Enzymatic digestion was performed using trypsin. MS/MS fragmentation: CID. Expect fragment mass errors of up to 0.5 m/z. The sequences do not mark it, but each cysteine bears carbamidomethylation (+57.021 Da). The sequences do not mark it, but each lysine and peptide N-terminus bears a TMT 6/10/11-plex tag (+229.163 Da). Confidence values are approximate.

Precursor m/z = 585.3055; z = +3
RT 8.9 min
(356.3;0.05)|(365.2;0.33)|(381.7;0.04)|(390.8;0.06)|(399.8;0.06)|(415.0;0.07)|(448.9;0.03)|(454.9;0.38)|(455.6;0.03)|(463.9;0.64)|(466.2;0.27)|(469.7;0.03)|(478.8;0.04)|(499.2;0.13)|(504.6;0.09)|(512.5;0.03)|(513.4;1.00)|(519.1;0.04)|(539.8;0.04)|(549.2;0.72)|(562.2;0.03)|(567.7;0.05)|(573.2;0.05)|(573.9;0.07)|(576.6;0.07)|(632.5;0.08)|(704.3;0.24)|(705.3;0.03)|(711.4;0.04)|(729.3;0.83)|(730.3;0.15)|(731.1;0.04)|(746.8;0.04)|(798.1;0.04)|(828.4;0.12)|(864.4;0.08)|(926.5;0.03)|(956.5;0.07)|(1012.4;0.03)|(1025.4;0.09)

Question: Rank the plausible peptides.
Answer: HENTSQVPLQESR
Confidence: 99%

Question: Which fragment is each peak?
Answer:
* 365.2 = y6++
* 399.8 = b5++
* 454.9 = b6-H2O++
* 463.9 = b6++
* 469.7 = y8-H2O++
* 478.8 = y8++
* 504.6 = b7-H2O++ or b7-NH3++
* 513.4 = b7++
* 519.1 = y4
* 632.5 = y5
* 711.4 = b4
* 729.3 = y6
* 730.3 = y6 iso1
* 746.8 = b11++
* 828.4 = y7
* 926.5 = b6
* 956.5 = y8
* 1025.4 = b7

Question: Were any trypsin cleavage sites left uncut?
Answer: Zero missed sites.

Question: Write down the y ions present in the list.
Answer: y4, y5, y6, y7 and y8.

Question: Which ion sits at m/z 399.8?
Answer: The peak at m/z 399.8 is assigned to b5++, which represents the first 5 residues (HENTS), charge 2+.

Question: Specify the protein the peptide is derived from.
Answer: Filaggrin (FLG, P20930, Homo sapiens), residues 276 to 288.